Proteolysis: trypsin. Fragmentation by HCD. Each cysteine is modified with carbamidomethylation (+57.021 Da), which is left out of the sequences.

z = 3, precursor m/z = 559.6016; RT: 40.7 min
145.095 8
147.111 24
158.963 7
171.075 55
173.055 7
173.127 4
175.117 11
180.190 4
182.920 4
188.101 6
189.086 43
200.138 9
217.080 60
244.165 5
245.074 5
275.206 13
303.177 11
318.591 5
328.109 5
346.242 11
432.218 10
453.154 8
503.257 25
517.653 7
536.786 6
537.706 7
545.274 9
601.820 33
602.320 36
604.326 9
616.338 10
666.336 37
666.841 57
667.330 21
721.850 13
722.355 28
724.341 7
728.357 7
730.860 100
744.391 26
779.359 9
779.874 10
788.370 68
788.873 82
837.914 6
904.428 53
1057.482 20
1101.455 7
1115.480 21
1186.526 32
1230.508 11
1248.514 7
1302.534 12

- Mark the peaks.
  147.111 = y1 +K, 275.206 = y2 +K, 346.242 = y3 +A, 604.326 = y5 +EE, 545.274 = y9^2, 601.820 = y10^2 +I, 666.336 = y11^2 +E, 730.860 = y12^2 +E, 788.370 = y13^2 +D, 217.080 = b2 +TD, 721.850 = y12-18^2, 722.355 = y12-17^2, 779.359 = y13-18^2, 328.109 = b3-18, 189.086 = a2, 200.138 = int(AK), 245.074 = int(DE), 602.320 = y10^2 iso1, 666.841 = y11^2 iso1, 788.873 = y13^2 iso1

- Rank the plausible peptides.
  - TDEEIRAEEEEAKK (very high, 99%)
Likely interfering peptide: NTCQLAEQR, charge 2, m/z 560.26; its peaks: 175.117 = y1, 303.177 = y2, 432.218 = y3, 503.257 = y4, 616.338 = y5, 744.391 = y6, 904.428 = y7